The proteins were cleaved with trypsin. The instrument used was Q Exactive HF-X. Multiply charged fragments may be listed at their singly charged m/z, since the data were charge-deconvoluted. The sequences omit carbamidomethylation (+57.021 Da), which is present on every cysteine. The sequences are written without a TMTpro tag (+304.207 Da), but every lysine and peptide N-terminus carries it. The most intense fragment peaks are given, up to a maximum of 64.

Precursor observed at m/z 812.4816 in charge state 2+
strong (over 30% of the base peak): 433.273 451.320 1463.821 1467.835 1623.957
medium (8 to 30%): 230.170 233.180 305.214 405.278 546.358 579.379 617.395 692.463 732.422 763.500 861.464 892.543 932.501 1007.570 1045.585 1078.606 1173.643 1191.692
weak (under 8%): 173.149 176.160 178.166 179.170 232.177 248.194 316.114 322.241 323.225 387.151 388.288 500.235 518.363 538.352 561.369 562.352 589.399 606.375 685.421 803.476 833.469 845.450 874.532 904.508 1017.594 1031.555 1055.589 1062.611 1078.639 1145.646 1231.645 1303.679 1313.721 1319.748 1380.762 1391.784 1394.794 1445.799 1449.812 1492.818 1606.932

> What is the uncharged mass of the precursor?
1622.949 Da [(m/z − 1.00728) × 2].

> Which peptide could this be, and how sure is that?
QIADEALQK
Estimated probability: 99%

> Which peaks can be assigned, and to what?
- y1, 451.320
- y2, 579.379
- y3, 692.463
- y4, 763.500
- y5, 892.543
- y6, 1007.570
- y7, 1078.606
- y8, 1191.692
- b1, 433.273
- b2, 546.358
- b3, 617.395
- b4, 732.422
- b5, 861.464
- b6, 932.501
- b7, 1045.585
- b8, 1173.643
- y2-H2O, 561.369
- y2-NH3, 562.352
- y5-H2O, 874.532
- a1, 405.278
- a2, 518.363
- a3, 589.399
- a5, 833.469
- a6, 904.508
- a7, 1017.594
- a8, 1145.646
- p-H2O++, 803.476
- p, 1623.957
- int. ADE, 316.114
- int. ADEA, 387.151
- cleaved tag, 305.214